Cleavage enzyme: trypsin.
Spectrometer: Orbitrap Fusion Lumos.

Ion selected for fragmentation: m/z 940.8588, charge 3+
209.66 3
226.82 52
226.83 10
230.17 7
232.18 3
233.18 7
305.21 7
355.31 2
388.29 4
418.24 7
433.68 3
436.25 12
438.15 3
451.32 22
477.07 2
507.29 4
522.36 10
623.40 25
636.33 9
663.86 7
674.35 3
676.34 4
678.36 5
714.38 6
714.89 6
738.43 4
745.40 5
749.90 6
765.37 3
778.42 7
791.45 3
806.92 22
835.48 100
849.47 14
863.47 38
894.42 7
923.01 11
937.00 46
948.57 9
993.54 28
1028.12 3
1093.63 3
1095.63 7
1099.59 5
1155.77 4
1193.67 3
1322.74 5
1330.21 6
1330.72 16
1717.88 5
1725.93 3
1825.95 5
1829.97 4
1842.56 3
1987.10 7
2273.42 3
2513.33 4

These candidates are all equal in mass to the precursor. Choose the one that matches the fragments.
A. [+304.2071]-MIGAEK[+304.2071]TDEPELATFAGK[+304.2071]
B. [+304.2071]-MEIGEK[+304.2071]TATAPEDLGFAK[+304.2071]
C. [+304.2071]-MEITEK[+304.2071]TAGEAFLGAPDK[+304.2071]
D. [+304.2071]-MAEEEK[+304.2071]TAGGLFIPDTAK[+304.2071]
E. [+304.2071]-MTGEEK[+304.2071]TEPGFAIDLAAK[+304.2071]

[+304.2071]-MAEEEK[+304.2071]TAGGLFIPDTAK[+304.2071], candidate D. Number of matched b and y ions: 2 for A, 3 for B, 3 for C, 23 for D and 3 for E.

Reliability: 0.99
Ion assignments: 835.48 y5+; 937.00 b12++; 863.47 b11++; 993.54 b13++; 623.40 y3+; 806.92 b10++; 451.32 y1+; 436.25 b1+; 522.36 y2+; 948.57 y6+; 636.33 b3+; 778.42 b9++; 894.42 b5+; 1095.63 y7+; 663.86 b6++; 305.21 intact tag; 418.24 y5++; 714.89 b7++ M+1; 749.90 b8++; 714.38 b7++; 1099.59 b15++; 738.43 y4+; 507.29 b2+; 1725.93 b11+; 765.37 b4+